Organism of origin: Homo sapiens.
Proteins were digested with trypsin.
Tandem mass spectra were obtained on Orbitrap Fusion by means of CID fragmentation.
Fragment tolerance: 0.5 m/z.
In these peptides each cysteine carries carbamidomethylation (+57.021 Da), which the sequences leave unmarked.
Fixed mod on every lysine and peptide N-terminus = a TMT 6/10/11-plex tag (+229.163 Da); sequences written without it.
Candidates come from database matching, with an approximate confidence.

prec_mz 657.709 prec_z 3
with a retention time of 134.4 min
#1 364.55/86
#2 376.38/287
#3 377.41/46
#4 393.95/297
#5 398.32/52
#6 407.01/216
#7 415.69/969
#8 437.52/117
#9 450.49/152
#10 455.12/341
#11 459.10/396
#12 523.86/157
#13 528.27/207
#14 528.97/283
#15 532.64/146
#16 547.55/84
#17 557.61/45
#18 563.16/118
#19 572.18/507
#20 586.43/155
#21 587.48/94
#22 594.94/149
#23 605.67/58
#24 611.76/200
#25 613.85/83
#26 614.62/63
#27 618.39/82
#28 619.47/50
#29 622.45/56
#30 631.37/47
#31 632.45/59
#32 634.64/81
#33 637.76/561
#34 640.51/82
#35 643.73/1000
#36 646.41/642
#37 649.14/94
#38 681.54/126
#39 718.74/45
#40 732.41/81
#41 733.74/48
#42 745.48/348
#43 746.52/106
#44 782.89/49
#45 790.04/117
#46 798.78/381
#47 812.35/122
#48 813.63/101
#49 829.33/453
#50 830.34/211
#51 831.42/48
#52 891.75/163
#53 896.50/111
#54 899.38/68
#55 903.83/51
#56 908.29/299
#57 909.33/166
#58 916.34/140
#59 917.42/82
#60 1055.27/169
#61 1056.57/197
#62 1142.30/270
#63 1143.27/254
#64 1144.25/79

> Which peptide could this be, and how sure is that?
TGKYRASDEEK (prob. 0.95)

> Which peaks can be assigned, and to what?
y1 (376.38) | y1 isotope (377.41) | b4²⁺ (455.12) | b7²⁺ (611.76) | y8²⁺ (613.85) | y4-NH3 (732.41) | b9²⁺ (733.74) | b3 (745.48) | b3 isotope (746.52) | b10²⁺ (798.78)

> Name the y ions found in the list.
y1 and y8.

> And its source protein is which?
Haloacid dehalogenase-like hydrolase domain-containing protein 2 (HDHD2, Q9H0R4), residues 225 to 235.

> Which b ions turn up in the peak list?
b3, b4, b7, b9 and b10.

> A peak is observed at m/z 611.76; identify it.
The ion b7²⁺ gives the peak at m/z 611.76; it corresponds to the first 7 residues (TGKYRAS), charge 2+.